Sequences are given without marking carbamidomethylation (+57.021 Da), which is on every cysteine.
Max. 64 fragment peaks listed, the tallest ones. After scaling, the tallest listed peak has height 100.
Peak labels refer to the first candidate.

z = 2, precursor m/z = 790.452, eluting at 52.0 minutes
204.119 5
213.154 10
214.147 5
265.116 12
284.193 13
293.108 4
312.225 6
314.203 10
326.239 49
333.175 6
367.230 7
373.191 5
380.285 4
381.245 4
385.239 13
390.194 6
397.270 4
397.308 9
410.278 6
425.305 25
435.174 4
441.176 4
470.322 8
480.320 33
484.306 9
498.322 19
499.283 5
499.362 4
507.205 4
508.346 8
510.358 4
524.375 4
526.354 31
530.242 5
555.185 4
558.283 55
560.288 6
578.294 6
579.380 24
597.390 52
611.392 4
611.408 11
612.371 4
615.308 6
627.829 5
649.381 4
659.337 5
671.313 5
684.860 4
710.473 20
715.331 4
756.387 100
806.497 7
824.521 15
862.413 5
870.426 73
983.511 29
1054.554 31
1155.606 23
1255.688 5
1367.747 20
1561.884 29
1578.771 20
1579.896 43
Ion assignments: y_5 (484.306); y_6 +L (597.390); y_7 +L (710.473); y_8 +N (824.521); b_7 (756.387); b_8 +N (870.426); b_9 +L (983.511); prec (1579.896)
Interpretation: IPVFPDSNLLLAPAI, probability 30%

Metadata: enzyme=trypsin.